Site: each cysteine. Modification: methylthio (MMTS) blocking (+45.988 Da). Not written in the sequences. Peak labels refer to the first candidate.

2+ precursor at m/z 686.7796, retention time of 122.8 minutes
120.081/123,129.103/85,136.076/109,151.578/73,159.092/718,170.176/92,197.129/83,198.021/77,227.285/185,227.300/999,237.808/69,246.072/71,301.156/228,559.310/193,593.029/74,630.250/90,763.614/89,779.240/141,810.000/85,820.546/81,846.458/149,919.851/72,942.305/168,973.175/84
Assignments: 159.092 = immonium W, 942.305 = b9, 136.076 = immonium Y
Best match: YPGGDCTSDIWI (60%)

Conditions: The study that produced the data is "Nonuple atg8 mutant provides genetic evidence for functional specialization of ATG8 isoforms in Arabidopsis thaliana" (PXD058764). Species: Arabidopsis thaliana. The study tests whether the nine ATG8 isoforms of Arabidopsis thaliana have specialised functions, using a nonuple atg8 mutant complemented with single isoforms. Proximity labelling proteomics (TurboID fused to ATG8A or ATG8H, with TurboID alone as control) in seedlings under nitrogen starvation or control medium identifies isoform-specific interactors. Recorded for this sample: strain: Col-0; material: seedlings, 7-day-old; extract: streptavidin pull-down of biotinylated proteins, on-bead trypsin digest. The protease used was trypsin. Mass spectrometer Orbitrap Exploris 480, fragmentation HCD.